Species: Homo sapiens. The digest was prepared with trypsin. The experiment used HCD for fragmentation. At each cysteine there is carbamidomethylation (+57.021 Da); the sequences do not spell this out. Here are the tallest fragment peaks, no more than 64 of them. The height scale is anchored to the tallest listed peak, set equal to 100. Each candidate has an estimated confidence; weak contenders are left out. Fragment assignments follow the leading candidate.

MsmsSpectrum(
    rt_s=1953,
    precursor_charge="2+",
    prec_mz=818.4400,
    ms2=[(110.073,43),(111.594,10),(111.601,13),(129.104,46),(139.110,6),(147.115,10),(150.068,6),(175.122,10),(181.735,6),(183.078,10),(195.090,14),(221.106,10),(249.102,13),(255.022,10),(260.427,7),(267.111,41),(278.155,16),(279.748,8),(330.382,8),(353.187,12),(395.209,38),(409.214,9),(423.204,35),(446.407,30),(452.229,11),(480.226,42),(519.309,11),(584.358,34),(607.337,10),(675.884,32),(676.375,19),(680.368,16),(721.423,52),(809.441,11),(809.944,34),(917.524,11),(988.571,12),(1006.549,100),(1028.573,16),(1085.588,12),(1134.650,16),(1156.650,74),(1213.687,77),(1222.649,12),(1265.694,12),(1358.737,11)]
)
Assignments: 147.115 y(1) +K | 278.155 y(2) +M | 519.309 y(5) +AGL | 917.524 y(8) +IRE | 988.571 y(9) +A | 1156.650 y(11) +PA | 1213.687 y(12) +G | 607.337 y(12)++ | 675.884 y(13)++ +H | 423.204 b(4) | 480.226 b(5) +G | 1358.737 b(14) | 129.104 a(2) | 395.209 a(4) | 452.229 a(5) | 809.441 p-H2O++ | 809.944 p-NH3++ | 110.073 imm(H)
Peptide: GVEHGPAAIREAGLMK [90%]
PTMs: none
Monoisotopic mass: 1634.8563 Da
Precursor mass error: +5.6 ppm
Backbone bonds with an ion: 8 of 15
Source protein: Arginase-2, mitochondrial (ARG2, P78540)
Precursor neutral mass: 1634.865 Da
Residues the ladder does not order: G1-E3, P6-A7, I9-E11, A12-L14